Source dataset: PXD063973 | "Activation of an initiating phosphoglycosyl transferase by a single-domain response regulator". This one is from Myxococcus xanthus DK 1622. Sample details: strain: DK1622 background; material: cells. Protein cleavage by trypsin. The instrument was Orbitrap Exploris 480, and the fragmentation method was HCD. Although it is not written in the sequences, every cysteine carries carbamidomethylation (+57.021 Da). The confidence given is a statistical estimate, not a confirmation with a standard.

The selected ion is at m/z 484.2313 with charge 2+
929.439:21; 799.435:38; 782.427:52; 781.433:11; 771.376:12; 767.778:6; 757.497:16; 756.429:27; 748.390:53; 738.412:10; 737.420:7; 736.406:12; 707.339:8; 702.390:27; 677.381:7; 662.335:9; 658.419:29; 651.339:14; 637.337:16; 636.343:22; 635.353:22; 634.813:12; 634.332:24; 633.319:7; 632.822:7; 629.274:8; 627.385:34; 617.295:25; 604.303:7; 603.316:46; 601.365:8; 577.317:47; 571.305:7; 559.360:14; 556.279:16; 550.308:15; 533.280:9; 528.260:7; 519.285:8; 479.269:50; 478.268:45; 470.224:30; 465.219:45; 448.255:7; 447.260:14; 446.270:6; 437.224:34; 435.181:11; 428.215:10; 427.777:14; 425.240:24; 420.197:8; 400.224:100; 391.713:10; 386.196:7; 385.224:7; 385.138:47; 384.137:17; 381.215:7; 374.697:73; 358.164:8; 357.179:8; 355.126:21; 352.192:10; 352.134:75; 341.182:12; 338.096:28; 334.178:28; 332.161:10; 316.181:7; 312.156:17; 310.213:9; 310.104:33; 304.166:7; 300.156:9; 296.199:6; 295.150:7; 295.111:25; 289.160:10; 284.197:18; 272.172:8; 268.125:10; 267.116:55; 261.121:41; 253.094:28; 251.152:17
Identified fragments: none made
Candidates, best first: no confident match
Observed mass: 966.448 Da